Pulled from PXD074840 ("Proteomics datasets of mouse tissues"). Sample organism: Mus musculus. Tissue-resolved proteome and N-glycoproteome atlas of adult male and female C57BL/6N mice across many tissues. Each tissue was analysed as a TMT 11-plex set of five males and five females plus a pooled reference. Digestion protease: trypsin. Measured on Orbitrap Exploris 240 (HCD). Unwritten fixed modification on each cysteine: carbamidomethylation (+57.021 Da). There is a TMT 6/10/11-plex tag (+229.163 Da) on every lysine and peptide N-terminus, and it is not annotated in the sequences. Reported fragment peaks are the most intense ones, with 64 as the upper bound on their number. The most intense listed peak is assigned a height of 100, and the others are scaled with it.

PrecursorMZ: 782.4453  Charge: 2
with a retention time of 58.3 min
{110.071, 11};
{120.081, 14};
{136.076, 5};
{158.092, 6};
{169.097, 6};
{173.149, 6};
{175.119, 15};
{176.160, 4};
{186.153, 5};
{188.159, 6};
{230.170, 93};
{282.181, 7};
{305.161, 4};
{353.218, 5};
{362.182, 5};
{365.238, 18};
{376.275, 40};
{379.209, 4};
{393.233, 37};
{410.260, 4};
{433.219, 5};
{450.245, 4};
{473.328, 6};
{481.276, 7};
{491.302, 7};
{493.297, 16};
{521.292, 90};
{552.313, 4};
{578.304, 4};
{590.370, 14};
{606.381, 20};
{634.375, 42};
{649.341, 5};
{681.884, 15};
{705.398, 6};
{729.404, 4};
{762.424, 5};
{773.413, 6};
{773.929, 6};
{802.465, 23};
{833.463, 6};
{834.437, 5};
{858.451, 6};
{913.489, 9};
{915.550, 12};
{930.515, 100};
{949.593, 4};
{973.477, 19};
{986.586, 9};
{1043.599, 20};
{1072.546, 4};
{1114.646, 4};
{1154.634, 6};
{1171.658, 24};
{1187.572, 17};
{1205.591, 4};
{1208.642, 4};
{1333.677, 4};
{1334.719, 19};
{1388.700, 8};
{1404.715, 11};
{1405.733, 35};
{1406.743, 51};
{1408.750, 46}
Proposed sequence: YQIPALAQAGFR
Confidence in the match: firm
Chemical formula: C70[13C]4H115N18[15N]O18
Calculated monoisotopic mass: 1562.8772 Da
Explained intensity: 63%
Protein: Bifunctional epoxide hydrolase 2 (Ephx2, P34914)
Taxon: Mus musculus
Annotation:
120.081: immonium F
136.076: immonium Y
158.092: y1-NH3
169.097: internal PA
175.119: y1
230.170: cleaved tag
282.181: internal IPA
305.161: y2-NH3
353.218: internal PALA
362.182: y3-NH3
365.238: a1
379.209: y3
393.233: b1
433.219: y4-NH3
450.245: y4
481.276: internal PALAQ
493.297: a2
521.292: b2
552.313: internal PALAQA
578.304: y5
606.381: a3
634.375: b3
649.341: y6
762.424: y7
773.929: p-NH3++
802.465: b5
833.463: y8
913.489: y9-NH3
915.550: b6
930.515: y9
986.586: b7
1043.599: y10
1114.646: b8
1154.634: y11-NH3
1171.658: y11